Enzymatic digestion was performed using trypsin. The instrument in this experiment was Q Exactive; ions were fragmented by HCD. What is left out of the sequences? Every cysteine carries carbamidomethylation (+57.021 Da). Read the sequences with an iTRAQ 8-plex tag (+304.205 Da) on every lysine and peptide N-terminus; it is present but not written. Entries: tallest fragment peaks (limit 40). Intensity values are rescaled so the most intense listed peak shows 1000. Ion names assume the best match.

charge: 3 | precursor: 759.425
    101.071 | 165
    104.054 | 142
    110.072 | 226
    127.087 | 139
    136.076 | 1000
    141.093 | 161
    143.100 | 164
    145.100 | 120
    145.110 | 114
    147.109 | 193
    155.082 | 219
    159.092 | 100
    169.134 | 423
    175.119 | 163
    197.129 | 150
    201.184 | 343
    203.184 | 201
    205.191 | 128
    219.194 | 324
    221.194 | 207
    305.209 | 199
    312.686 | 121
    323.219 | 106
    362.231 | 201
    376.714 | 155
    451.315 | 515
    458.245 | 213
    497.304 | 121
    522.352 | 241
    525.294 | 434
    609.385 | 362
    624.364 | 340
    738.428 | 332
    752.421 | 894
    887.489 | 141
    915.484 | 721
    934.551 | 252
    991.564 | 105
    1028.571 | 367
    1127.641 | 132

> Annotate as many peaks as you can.
- y1 +K, 451.32
- y2 +A, 522.35
- y3 +S, 609.39
- y4 +E, 738.43
- y6 +PV, 934.55
- y7 +G, 991.56
- b1 +G, 362.23
- b2 +Y, 525.29
- b3 +V, 624.36
- b4 +Q, 752.42
- b5 +Y, 915.48
- b6 +I, 1028.57
- b7 +V, 1127.64
- a2, 497.30
- a5, 887.49
- GP-28 internal, 127.09
- GP internal, 155.08
- PV-28 internal, 169.13
- PV internal, 197.13
- Q immonium, 101.07
- Y immonium, 136.08
- whole tag, 305.21

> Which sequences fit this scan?
GYVQYIVGTGPVESAK
Assignment confidence: 99%
Alternative assignments: nothing close

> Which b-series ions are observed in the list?
b1, b2, b3, b4, b5, b6 and b7.

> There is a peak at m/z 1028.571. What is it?
Ion: b6. m/z: 1028.571. Corresponds to the first 6 residues (GYVQYI), charge 1+.

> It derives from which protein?
DUF2470 domain-containing protein (PCOR1329_LOCUS35794, A0ABN9T6S9, Prorocentrum cordatum), residues 31 to 46.

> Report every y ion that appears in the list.
y1, y2, y3, y4, y6 and y7.